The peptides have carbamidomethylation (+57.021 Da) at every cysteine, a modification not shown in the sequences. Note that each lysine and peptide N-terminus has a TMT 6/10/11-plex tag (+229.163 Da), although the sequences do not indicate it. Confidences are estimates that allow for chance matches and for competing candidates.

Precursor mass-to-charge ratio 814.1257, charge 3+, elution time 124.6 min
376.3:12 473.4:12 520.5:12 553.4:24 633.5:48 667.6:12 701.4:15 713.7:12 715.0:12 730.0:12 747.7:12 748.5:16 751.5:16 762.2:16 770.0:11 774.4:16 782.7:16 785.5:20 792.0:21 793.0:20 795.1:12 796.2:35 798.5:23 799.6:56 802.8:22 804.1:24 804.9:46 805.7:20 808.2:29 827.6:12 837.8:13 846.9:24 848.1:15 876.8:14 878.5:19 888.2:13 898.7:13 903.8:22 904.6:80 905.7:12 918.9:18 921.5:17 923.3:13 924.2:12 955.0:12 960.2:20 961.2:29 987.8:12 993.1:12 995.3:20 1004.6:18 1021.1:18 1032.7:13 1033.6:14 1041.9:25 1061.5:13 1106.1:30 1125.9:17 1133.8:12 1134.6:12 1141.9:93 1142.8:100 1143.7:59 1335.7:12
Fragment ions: 376.3 (y(1) +K); 520.5 (y(3) +SG); 633.5 (y(4) +I); 748.5 (y(5) +D); 553.4 (y(6)++ +K); 667.6 (y(8)++ +VE); 1041.9 (y(15)++); 473.4 (b(3) +EGG); 921.5 (b(7)); 1335.7 (b(10) +WVE); 846.9 (b(11)++ +K); 904.6 (b(12)++ +D); 961.2 (b(13)++ +I); 808.2 (prec-H2O+++)
Best match: EGGVTFTWVEKDISGK, 0.99
Molecular formula: C103[13C]12H181N22[15N]3O32 | Calculated mass: 2439.3618 Da | From protein: Signal transducer and activator of transcription 3 (STAT3, P40763) | Location: 616-631 | Organism: Homo sapiens | Observed mass: 2439.355 Da

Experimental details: Taxonomy: Homo sapiens. Digestion protease: trypsin. Fragmentation: CID; instrument: Orbitrap Fusion Lumos. Fragments were measured at unit resolution, so match them within 0.5 m/z.